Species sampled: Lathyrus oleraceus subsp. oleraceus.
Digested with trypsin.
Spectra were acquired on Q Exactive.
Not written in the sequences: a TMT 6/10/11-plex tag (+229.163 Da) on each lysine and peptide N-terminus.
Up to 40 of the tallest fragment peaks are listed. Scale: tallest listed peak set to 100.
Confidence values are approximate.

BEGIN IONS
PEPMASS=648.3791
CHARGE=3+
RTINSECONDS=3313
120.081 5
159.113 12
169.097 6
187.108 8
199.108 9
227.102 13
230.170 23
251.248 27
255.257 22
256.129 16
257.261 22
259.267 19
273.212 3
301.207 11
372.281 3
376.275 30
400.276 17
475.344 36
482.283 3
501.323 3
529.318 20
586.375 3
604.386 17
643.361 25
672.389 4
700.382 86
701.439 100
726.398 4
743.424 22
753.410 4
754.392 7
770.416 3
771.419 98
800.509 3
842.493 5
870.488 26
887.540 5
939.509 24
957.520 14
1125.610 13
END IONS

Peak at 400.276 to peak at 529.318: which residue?
The two peaks differ by 129.042; this matches glutamate (E), residue mass 129.043.

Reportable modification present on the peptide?
No, nothing to report.

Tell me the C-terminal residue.
K = lysine.

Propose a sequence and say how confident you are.
AVENGAVSVSVPEVK
Confidence in the match: 0.99
Also possible: n/a

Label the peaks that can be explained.
701.439 y4
771.419 b6
700.382 b5
475.344 y2
376.275 y1
870.488 b7
643.361 b4
939.509 b8-H2O
230.170 cleaved tag
743.424 a6
529.318 b3
604.386 y3
400.276 b2
957.520 b8
1125.610 b10-H2O
227.102 int PE
159.113 int VS-CO
301.207 b1
199.108 int PE-CO
187.108 int VS
754.392 b6-NH3
169.097 int VS-H2O
842.493 a7
887.540 y6
672.389 a5
753.410 b6-H2O
586.375 y3-H2O
800.509 y5
273.212 a1
501.323 a3
372.281 a2

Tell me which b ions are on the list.
b1, b2, b3, b4, b5, b6, b7 and b8.